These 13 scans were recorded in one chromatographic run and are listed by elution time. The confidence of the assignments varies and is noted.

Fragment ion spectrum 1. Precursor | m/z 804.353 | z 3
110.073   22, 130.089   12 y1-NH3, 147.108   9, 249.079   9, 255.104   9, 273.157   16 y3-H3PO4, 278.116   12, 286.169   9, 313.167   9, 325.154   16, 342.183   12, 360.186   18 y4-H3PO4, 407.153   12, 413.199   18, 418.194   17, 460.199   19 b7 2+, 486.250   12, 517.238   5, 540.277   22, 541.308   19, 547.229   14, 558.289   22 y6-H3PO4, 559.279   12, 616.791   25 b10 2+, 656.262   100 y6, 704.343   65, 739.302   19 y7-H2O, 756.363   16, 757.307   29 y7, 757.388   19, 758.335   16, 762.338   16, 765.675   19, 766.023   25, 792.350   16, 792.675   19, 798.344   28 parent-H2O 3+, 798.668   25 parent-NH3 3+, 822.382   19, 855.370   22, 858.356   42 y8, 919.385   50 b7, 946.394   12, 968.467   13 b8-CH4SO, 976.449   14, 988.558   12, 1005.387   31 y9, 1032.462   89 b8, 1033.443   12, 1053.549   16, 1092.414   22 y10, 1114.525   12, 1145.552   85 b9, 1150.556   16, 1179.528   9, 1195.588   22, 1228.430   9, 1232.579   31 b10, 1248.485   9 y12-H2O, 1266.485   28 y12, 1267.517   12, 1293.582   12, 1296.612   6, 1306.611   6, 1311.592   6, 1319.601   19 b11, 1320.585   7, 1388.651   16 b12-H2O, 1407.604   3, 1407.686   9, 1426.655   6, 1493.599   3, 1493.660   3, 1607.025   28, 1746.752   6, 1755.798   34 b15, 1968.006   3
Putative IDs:
- M[Oxidation]EEERVELLSSSM[Oxidation]TTPTSS[Phospho]GK - 0.75
- M[Oxidation]EEERVELLSSSM[Oxidation]TTPTS[Phospho]SGK - 0.20

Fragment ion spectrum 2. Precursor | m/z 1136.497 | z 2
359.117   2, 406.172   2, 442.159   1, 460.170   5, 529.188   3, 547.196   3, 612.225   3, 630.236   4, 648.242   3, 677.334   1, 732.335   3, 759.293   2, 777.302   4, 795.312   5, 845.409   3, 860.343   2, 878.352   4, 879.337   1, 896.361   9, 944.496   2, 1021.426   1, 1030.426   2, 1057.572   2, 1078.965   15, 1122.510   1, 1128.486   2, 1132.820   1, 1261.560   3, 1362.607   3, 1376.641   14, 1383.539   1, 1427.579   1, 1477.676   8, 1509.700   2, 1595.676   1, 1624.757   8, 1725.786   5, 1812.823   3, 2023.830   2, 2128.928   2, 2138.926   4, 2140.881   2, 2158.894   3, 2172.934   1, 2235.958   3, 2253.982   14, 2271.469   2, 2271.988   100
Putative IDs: no reliable match

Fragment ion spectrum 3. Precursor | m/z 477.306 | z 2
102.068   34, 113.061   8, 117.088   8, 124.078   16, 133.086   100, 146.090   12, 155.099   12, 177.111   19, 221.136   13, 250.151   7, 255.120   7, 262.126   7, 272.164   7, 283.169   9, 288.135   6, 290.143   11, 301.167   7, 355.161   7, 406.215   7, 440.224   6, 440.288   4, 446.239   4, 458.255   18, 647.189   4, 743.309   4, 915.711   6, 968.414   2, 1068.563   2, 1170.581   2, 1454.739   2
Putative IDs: not identified

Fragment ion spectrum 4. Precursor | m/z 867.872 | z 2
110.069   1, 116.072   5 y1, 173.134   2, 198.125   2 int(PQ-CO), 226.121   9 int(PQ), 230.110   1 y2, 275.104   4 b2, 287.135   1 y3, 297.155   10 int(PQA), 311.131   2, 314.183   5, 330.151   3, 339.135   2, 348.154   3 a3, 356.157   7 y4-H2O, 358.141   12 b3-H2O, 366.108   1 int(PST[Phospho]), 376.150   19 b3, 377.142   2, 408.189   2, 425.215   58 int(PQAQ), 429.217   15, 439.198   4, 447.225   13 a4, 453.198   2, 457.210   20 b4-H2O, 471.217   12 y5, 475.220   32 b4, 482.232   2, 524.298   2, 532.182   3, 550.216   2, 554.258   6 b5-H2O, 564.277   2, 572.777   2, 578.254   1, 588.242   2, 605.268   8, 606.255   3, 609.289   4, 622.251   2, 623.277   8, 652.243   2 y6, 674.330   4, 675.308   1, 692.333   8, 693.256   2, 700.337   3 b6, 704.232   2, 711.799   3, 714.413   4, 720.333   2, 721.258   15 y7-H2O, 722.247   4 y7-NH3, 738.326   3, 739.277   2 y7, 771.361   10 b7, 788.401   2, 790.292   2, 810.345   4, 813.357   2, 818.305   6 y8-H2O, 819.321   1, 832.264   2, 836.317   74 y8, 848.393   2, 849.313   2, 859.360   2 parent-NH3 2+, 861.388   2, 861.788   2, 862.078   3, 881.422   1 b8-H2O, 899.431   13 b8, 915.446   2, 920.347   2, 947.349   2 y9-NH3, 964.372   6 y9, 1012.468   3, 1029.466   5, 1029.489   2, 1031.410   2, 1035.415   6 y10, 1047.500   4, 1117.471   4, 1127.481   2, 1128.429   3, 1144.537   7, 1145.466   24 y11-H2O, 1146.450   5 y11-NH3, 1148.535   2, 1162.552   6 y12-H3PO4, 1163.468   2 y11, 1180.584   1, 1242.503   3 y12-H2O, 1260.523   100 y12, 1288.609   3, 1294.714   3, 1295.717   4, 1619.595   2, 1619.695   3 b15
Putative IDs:
- [Gln->pyro-Glu]-QYTVPQAQPST[Phospho]PSGNP - 0.90

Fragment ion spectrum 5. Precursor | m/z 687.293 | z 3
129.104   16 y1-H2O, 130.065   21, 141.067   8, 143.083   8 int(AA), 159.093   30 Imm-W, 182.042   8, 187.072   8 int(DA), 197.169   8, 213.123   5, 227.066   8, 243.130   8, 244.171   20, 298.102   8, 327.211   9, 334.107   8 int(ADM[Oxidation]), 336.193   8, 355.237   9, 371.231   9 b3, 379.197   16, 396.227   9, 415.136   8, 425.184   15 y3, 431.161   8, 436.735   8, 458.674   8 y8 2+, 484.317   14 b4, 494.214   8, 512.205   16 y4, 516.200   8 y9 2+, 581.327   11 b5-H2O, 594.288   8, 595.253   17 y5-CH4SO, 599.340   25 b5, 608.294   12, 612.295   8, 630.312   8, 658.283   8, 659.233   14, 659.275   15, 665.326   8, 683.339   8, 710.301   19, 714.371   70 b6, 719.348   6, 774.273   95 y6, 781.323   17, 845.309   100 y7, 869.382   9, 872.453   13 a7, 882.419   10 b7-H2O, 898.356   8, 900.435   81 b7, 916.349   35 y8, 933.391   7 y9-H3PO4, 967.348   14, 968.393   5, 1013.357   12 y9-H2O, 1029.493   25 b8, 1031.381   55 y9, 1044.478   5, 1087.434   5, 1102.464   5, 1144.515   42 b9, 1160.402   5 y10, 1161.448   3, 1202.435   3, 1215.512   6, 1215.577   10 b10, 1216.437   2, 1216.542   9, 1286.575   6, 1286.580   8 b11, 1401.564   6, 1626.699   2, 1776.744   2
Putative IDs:
- KIELDDWEDAADM[Oxidation]ST[Phospho]PK - 0.85
- KIELDDWEDAADM[Oxidation]S[Phospho]TPK - 0.10

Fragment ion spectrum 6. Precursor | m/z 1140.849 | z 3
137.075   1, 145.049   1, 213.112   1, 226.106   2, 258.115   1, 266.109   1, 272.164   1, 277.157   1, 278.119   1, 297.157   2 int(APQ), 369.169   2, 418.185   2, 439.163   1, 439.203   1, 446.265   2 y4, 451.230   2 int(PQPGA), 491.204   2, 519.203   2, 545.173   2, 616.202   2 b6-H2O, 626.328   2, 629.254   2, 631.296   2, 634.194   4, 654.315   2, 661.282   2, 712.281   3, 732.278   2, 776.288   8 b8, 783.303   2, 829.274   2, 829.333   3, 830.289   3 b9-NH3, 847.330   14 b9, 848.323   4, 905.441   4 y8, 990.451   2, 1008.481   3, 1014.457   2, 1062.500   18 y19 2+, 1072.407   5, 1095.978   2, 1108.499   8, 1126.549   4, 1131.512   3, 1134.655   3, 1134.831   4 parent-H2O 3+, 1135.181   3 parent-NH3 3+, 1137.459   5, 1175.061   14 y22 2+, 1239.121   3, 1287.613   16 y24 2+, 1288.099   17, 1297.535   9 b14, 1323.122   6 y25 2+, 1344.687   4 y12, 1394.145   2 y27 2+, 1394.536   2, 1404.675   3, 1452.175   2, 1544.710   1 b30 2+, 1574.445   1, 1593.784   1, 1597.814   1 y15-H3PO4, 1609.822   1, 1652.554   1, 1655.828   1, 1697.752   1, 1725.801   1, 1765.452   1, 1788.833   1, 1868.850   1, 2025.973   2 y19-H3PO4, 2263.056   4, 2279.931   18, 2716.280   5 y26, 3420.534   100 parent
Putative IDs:
- AM[Oxidation]DGQDAAAPQPGAPPPHPSS[Phospho]PLTQQAMELEGK - 0.75
- AM[Oxidation]DGQDAAAPQPGAPPPHPS[Phospho]SPLTQQAMELEGK - 0.15

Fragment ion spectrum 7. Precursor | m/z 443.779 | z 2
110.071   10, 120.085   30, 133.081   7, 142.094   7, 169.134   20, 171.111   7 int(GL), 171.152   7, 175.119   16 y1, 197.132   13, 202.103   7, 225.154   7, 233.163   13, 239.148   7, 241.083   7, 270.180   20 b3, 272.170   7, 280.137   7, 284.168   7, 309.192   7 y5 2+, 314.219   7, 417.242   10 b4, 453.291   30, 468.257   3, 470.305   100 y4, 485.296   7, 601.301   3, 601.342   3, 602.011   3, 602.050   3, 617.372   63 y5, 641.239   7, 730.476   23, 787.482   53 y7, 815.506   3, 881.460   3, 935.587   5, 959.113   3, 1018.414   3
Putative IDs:
- VGLFPVVR - 0.55
- other - 0.45

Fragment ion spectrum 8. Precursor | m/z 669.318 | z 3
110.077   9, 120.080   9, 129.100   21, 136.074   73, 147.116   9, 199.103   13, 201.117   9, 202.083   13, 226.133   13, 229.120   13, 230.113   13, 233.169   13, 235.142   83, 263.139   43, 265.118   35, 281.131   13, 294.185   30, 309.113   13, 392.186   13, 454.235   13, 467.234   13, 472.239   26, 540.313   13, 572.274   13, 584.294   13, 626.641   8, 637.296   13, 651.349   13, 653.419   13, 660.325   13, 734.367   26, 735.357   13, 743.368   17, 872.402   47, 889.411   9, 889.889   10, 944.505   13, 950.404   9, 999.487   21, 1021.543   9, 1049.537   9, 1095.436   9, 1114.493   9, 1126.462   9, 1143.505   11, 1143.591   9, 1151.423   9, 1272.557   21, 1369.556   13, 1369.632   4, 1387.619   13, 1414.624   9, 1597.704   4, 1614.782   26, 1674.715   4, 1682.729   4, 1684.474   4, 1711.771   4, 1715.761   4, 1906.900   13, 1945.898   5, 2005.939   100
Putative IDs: no peptide assigned

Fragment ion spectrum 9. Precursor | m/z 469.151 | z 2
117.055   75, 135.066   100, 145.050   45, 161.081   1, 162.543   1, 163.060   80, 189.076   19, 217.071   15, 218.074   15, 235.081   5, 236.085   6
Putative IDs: no peptide assigned

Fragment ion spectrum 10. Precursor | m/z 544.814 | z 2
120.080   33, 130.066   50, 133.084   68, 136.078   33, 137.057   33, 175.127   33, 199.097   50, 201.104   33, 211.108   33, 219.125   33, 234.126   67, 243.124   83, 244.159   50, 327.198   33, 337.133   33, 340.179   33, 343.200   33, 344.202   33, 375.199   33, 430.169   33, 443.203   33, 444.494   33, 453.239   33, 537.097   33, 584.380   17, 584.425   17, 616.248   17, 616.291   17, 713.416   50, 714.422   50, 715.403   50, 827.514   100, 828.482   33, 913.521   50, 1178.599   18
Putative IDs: no peptide assigned

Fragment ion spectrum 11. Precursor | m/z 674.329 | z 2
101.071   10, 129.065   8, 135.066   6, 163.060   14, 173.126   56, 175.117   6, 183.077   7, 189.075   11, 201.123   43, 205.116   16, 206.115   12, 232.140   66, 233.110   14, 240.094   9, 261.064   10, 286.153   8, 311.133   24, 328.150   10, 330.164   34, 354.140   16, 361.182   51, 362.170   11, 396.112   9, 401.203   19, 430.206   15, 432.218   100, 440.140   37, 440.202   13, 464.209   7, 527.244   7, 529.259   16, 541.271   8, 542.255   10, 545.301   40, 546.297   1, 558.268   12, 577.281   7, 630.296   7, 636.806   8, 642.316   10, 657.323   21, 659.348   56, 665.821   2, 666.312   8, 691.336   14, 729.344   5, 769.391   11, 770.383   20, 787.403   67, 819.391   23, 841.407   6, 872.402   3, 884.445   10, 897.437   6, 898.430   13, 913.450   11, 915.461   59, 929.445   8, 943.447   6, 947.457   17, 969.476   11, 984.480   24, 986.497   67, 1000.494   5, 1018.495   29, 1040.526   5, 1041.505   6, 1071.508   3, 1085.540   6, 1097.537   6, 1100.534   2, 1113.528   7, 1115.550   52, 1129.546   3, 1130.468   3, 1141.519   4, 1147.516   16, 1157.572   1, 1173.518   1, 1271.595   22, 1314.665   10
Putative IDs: none found

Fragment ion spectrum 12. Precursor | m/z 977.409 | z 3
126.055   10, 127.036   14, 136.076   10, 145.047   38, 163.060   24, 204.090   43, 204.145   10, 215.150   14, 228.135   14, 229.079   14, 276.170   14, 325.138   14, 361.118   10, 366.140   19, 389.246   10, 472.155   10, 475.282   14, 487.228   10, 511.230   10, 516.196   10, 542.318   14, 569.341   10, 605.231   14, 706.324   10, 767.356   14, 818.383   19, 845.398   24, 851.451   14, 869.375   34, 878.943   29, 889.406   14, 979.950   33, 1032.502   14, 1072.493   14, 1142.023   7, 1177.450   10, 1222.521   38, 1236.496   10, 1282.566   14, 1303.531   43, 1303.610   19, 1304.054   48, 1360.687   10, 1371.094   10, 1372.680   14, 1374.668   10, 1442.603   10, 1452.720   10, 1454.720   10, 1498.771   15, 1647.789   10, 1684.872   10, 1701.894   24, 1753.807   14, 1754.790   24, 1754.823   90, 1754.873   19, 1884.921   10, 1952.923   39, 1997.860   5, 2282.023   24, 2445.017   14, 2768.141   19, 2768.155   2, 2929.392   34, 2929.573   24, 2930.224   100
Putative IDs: unknown

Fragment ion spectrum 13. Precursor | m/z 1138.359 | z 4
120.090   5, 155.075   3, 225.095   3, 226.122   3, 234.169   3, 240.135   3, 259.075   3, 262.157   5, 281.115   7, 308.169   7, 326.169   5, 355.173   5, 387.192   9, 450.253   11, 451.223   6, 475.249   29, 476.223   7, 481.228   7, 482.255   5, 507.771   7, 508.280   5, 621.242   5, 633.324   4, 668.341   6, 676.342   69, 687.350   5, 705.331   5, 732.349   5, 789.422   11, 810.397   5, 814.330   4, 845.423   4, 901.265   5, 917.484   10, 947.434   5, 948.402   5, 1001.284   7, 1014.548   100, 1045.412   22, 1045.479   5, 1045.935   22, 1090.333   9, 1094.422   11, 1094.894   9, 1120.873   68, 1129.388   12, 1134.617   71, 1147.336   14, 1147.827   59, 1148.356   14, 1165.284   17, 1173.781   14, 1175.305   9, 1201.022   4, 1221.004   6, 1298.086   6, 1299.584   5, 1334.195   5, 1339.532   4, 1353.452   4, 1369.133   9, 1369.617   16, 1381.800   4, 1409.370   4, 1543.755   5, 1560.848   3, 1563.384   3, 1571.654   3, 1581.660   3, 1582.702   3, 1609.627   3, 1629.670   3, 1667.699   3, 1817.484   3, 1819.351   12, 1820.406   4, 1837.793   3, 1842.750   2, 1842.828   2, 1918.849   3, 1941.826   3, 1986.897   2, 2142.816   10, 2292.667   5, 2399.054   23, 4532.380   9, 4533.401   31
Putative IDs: unknown

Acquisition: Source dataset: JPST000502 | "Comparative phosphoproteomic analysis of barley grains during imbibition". Embryos from imbibed half-grains were extracted in 8 M urea, digested with Lys-C and trypsin, and SDB-XC desalted. Phosphopeptides were enriched by HAMMOC titania tips and analysed by LC-MS/MS on a TripleTOF 5600. Recorded for this sample: organism: Hordeum vulgare; strain: Golden Promise; material: embryo; extract: phosphopeptide enrichment (HAMMOC, titania). Protein cleavage by trypsin. Measurements were performed with TripleTOF 5600 as the instrument.